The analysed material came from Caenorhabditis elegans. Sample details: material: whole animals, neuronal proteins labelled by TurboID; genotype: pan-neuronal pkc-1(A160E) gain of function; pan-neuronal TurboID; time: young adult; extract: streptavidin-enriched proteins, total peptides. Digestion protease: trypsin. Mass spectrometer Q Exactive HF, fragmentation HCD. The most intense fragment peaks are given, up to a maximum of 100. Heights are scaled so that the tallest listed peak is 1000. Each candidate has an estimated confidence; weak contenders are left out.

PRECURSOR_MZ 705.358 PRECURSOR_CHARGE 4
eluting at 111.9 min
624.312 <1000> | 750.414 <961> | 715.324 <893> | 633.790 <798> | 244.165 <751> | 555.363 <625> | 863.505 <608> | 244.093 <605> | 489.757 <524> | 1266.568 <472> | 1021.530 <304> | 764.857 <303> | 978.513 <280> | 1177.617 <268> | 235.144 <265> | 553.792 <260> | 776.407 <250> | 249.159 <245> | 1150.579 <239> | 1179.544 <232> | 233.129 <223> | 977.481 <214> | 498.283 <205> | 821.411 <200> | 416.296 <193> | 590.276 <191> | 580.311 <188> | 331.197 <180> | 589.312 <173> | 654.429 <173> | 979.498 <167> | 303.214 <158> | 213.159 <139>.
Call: LTLHDVAIDQALVYSSDSNC(+57.02)AELKR - 0.99
Chemical formula: C120H196N34O42S
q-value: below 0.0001
Protein match: Protein F37C4.5 (F37C4.5, O44400)
Organism: Caenorhabditis elegans
Precursor neutral mass: 2817.403 Da
Order taken from the database: L1-D5, V6-A7, S16-D17, S18-N19, C20-E22, K24-R25
Identified fragments: internal LV = 213.159; internal DQ = 244.093; y(2)+ = 303.214; y(3)+ = 416.296; b(9)++ = 489.757; b(10)++ = 553.792; b(5)+ = 580.311; b(11)++ = 589.312; y(10)++ = 590.276; y(11)++ = 633.790; y(12)++ = 715.324; b(7)+ = 750.414; y(13)++ = 764.857; y(6)+ = 776.407; y(14)++ = 821.411; b(8)+ = 863.505; y(8)+ = 977.481; b(9)+ = 978.513; b(11)+ = 1177.617; y(10)+ = 1179.544; y(11)+ = 1266.568